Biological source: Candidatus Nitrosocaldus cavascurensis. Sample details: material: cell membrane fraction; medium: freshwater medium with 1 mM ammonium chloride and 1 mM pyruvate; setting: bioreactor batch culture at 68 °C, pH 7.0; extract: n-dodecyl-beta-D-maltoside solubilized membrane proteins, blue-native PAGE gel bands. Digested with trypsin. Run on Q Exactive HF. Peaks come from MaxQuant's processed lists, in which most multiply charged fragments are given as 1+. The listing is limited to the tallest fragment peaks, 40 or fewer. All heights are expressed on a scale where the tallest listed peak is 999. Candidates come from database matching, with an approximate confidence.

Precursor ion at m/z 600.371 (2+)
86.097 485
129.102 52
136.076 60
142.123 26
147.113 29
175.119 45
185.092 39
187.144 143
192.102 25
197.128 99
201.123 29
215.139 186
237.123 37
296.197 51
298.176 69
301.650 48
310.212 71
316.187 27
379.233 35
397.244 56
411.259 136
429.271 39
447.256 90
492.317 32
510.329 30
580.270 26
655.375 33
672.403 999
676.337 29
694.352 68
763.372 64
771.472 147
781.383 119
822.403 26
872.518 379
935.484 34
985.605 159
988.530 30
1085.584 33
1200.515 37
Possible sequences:
- LTITVPSTVIR (confidence 99%)
Share of listed intensity explained: 76% | From protein: PEFG-CTERM sorting domain-containing protein (NCAV_1497, A0A2K5ASP3) | Observed mass: 1198.727 Da
Peaks accounted for: 175.119 [y1+] | 672.403 [y6+] | 771.472 [y7+] | 872.518 [y8+] | 985.605 [y9+] | 215.139 [b2+] | 429.271 [b4+] | 655.375 [y6-NH3+] | 197.128 [b2-H2O+] | 310.212 [b3-H2O+] | 411.259 [b4-H2O+] | 510.329 [b5-H2O+] | 187.144 [a2+] | 185.092 [int(PS)] | 201.123 [int(TV)] | 298.176 [int(TVP)] | 316.187 [int(TIT)] | 86.097 [imm. L/I]